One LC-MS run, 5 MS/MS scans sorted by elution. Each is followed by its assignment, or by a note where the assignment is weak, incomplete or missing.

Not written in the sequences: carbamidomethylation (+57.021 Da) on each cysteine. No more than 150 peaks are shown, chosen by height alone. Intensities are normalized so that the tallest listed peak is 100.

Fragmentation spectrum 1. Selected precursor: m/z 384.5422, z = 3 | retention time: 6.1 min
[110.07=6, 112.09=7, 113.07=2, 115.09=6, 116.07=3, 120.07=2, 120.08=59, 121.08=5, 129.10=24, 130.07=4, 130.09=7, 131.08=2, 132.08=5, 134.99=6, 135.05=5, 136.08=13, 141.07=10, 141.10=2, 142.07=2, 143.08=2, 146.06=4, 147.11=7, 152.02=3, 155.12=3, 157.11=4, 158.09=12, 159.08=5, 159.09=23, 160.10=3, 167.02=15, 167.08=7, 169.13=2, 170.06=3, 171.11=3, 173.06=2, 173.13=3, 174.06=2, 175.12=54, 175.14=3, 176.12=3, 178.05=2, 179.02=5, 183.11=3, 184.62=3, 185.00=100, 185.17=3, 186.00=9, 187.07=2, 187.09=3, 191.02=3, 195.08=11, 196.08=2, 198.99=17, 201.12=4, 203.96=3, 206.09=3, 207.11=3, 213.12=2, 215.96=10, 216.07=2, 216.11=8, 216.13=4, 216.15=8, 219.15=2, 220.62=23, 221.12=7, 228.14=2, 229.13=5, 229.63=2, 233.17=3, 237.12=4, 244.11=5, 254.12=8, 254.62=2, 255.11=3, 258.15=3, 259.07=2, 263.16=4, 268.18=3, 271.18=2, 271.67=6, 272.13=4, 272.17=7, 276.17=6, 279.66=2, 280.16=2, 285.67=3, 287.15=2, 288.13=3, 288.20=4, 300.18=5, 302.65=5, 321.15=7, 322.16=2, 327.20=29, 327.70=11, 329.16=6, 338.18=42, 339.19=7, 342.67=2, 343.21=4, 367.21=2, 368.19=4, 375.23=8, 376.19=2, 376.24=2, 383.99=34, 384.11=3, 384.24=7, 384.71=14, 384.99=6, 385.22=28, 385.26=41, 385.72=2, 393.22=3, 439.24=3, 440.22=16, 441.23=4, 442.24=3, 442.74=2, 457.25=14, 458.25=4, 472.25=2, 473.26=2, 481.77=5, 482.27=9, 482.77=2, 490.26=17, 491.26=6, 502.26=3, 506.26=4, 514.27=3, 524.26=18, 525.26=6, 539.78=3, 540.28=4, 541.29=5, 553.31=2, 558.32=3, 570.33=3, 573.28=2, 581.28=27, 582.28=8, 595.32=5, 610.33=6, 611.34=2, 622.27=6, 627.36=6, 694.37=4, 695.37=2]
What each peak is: 175.12 [y1]; 338.18 [y2]; 524.26 [y3]; 581.28 [y4]; 694.37 [y5]; 457.25 [b4]; 229.13 [b4^2]; 570.33 [b5]; 285.67 [b5^2]; 627.36 [b6]; 157.11 [y1-H2O]; 158.09 [y1-NH3]; 321.15 [y2-NH3]; 254.12 [y3-NH3^2]; 268.18 [b2-NH3]; 439.24 [b4-H2O]; 440.22 [b4-NH3]; 220.62 [b4-NH3^2]; 553.31 [b5-NH3]; 610.33 [b6-NH3]; 329.16 [int(RGD)]; 442.24 [int(RGDL)]; 112.09 [immonium R-NH3]; 136.08 [immonium Y]; 159.09 [immonium W]; 160.10 [immonium W iso1]; 176.12 [y1 iso1]; 221.12 [b4-NH3^2 iso1]; 229.63 [b4^2 iso1]; 254.62 [y3-NH3^2 iso1]; 322.16 [y2-NH3 iso1]; 339.19 [y2 iso1]; 441.23 [b4-NH3 iso1]; 458.25 [b4 iso1]; 525.26 [y3 iso1]; 582.28 [y4 iso1]; 611.34 [b6-NH3 iso1]; 695.37 [y5 iso1]
Hits:
1. KRGDLGWYR with an M+1 precursor (confidence 0.99)
Modified residues: none; Order not shown by the fragments: K1-D4

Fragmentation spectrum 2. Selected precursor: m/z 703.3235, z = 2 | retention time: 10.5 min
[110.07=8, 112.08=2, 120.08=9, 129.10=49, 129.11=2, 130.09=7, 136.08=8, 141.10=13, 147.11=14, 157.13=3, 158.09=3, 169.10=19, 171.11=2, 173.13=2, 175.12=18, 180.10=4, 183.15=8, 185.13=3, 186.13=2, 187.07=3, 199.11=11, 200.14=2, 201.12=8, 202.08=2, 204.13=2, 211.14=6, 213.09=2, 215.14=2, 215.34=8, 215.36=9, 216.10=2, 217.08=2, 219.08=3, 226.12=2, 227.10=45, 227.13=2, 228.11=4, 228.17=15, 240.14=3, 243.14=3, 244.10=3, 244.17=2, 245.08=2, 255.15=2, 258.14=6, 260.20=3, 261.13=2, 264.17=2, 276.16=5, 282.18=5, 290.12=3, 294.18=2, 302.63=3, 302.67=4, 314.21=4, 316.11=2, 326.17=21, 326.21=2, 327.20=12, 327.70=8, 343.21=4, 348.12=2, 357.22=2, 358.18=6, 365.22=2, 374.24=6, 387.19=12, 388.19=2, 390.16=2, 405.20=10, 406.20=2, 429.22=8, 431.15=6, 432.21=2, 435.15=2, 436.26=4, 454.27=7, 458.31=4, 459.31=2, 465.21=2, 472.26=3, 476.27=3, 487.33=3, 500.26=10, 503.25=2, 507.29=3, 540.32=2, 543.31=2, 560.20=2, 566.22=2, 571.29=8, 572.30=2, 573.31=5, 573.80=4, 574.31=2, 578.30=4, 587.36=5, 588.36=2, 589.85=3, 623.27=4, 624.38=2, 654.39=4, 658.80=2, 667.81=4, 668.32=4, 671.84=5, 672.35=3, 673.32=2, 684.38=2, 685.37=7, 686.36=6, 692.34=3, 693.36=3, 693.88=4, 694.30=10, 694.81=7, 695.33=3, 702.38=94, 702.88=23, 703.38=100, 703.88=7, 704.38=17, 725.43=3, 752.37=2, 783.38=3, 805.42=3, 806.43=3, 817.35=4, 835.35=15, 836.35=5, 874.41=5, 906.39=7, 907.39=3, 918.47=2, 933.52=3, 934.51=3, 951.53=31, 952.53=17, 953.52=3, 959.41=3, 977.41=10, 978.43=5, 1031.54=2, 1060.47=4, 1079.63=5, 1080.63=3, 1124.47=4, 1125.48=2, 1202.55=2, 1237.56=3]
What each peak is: 147.11 [y1]; 276.16 [y2]; 405.20 [y3]; 623.27 [y4]; 835.35 [y6]; 906.39 [y7]; 977.41 [y8]; 1124.47 [y9]; 1237.56 [y10]; 667.81 [y11^2]; 169.10 [b2]; 282.18 [b3]; 429.22 [b4]; 500.26 [b5]; 571.29 [b6]; 783.38 [b8]; 129.10 [y1-H2O]; 130.09 [y1-NH3]; 258.14 [y2-H2O]; 387.19 [y3-H2O]; 817.35 [y6-H2O]; 959.41 [y8-H2O]; 1060.47 [y9-CH4SO]; 658.80 [y11-H2O^2]; 264.17 [b3-H2O]; 365.22 [b4-CH4SO]; 436.26 [b5-CH4SO]; 507.29 [b6-CH4SO]; 141.10 [a2]; 472.26 [a5]; 694.30 [precursor-H2O^2]; 240.14 [int(AAP)]; 290.12 [int(M[Oxidation]AA)]; 358.18 [int(PLM[Oxidation])]; 560.20 [int(PDW[Dioxidation]E)]; 388.19 [y3-H2O iso1]; 406.20 [y3 iso1]; 572.30 [b6 iso1]; 694.81 [precursor-H2O^2 iso1]; 836.35 [y6 iso1]; 907.39 [y7 iso1]; 1125.48 [y9 iso1]
Hits:
1. APLM[Oxidation]AAPDW[Dioxidation]EEK (confidence 0.90)
Modified residues: oxidation on M4 and dioxidation on W9; Order not shown by the fragments: P7-D8

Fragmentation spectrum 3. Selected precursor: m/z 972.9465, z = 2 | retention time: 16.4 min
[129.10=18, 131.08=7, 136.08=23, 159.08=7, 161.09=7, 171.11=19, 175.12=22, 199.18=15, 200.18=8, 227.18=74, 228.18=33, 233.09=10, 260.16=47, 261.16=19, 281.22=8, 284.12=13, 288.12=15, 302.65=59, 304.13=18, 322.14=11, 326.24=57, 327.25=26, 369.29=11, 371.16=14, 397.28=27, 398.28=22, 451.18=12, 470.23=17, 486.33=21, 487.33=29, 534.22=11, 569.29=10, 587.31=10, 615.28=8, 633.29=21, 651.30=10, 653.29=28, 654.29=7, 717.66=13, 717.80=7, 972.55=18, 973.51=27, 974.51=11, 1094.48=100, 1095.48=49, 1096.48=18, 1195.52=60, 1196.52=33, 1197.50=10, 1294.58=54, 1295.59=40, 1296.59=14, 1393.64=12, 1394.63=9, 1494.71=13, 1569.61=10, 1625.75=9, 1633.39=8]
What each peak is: 175.12 [y1]; 653.29 [y5]; 1094.48 [y10]; 1195.52 [y11]; 1294.58 [y12]; 1393.64 [y13]; 1494.71 [y14]; 322.14 [b3]; 451.18 [b4]; 651.30 [b6]; 233.09 [b2-H2O]; 304.13 [b3-H2O]; 534.22 [b5-H2O]; 633.29 [b6-H2O]; 131.08 [int(SA-CO)]; 159.08 [int(SA)]; 288.12 [int(SAE)]; 136.08 [immonium Y]; 654.29 [y5 iso1]; 1095.48 [y10 iso1]; 1196.52 [y11 iso1]; 1295.59 [y12 iso1]; 1296.59 [y12 iso2]
Hits:
1. YSAETVVTPTGADGEYER (confidence 0.90)
Modified residues: none; Order not shown by the fragments: Y1-A3, P9-D13, G14-E17

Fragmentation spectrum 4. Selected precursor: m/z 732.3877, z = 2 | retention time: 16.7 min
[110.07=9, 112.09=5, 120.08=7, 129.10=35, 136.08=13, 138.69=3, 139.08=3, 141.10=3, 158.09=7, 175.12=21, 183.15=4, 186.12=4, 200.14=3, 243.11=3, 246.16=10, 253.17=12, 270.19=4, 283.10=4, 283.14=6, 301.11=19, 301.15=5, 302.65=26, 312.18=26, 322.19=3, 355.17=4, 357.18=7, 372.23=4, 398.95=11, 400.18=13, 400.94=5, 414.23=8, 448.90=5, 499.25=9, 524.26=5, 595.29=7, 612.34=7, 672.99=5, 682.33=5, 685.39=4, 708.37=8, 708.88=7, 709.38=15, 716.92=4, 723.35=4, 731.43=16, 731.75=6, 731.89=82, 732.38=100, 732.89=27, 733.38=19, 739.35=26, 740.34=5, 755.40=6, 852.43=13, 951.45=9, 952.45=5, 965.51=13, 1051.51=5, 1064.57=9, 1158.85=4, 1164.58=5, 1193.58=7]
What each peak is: 175.12 [y1]; 312.18 [y2]; 524.26 [y4]; 595.29 [y5]; 682.33 [y6]; 739.35 [y7]; 852.43 [y8]; 965.51 [y9]; 1064.57 [y10]; 301.11 [b3]; 400.18 [b4]; 499.25 [b5]; 612.34 [b6]; 158.09 [y1-NH3]; 283.10 [b3-H2O]; 732.38 [precursor^2]; 110.07 [immonium H]; 112.09 [immonium R-NH3]; 732.89 [precursor^2 iso1]
Hits:
1. N[Deamidated]GQVVLLGSAPDHR (confidence 0.90)
2. NGQ[Deamidated]VVLLGSAPDHR (confidence 0.05)
Modified residues: deamidation on N1; Order not shown by the fragments: N1-Q3, P11-D12

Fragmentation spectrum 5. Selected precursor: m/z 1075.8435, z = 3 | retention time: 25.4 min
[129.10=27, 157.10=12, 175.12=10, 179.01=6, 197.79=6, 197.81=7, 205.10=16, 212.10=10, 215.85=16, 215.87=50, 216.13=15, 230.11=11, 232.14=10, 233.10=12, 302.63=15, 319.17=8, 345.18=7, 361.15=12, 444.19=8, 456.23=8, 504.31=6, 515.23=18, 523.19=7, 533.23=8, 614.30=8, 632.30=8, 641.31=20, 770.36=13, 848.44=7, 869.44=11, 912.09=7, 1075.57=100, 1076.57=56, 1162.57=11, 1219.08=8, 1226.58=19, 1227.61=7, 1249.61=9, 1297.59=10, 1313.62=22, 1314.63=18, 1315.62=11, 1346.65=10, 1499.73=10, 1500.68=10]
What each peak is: 175.12 [y1]; 232.14 [y2]; 319.17 [y3]; 456.23 [y4]; 641.31 [y7]; 770.36 [y8]; 869.44 [y9]; 1226.58 [y12]; 1313.62 [y13]; 1499.73 [y15]; 1219.08 [y25^2]; 1346.65 [y28^2]; 233.10 [b2]; 361.15 [b3]; 533.23 [b5]; 632.30 [b6]; 444.19 [b4-H2O]; 515.23 [b5-H2O]; 614.30 [b6-H2O]; 205.10 [a2]; 129.10 [int(VG-CO)]; 157.10 [int(VG)]; 212.10 [int(QT-H2O)]; 230.11 [int(QT)]; 1314.63 [y13 iso1]; 1315.62 [y13 iso2]
Hits:
1. TMQTAVGVFGGGNYADGVSVSPLM[Oxidation]VEGAGHSGR with an M+1 precursor (confidence 0.75)
2. TMQTAVGVFGGGN[Deamidated]YADGVSVSPLM[Oxidation]VEGAGHSGR (confidence 0.10)

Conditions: The origin of the sample is Brachypodium distachyon. Co-IP eluates run briefly on 12.5% SDS-PAGE, excised as single band, reduced, alkylated, in-gel trypsin digested; nanoLC on C18 PepMap 25 cm, 30 min gradient; Q Exactive HF-X top-15 DDA with HCD. Sample details: material: leaf; health: healthy; extract: co-immunoprecipitation eluate, in-gel trypsin digest. The digestion used trypsin. Fragmentation | HCD.